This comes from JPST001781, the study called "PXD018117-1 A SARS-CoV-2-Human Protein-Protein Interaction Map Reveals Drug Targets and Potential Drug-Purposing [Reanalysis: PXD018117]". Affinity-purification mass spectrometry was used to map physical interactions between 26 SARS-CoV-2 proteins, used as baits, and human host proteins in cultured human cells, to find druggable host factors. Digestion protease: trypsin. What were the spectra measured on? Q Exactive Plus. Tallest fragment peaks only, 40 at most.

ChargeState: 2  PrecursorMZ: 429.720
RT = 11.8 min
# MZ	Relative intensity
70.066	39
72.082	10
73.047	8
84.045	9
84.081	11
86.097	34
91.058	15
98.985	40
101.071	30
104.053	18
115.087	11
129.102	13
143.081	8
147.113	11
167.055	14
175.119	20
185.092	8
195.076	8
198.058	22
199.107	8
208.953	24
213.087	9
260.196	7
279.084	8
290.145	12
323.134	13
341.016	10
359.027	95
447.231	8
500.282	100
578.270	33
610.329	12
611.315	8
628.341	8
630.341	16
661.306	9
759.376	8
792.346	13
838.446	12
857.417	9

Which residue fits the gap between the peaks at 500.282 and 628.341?
Difference 128.059, in line with glutamine (Q) (residue mass 128.059).

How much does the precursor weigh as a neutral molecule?
Taking the proton mass 1.00728 off the m/z and then multiplying by 2 gives 857.425 Da.

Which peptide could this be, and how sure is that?
ETQPIDR
Est. probability: 98%

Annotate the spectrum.
imm. P = 70.066, imm. E-H2O = 84.045, imm. L/I = 86.097, imm. Q = 101.071, y1 = 175.119, b2-H2O = 213.087, y2 = 290.145, y4 = 500.282, y5-H2O = 610.329, y5-NH3 = 611.315, y5 = 628.341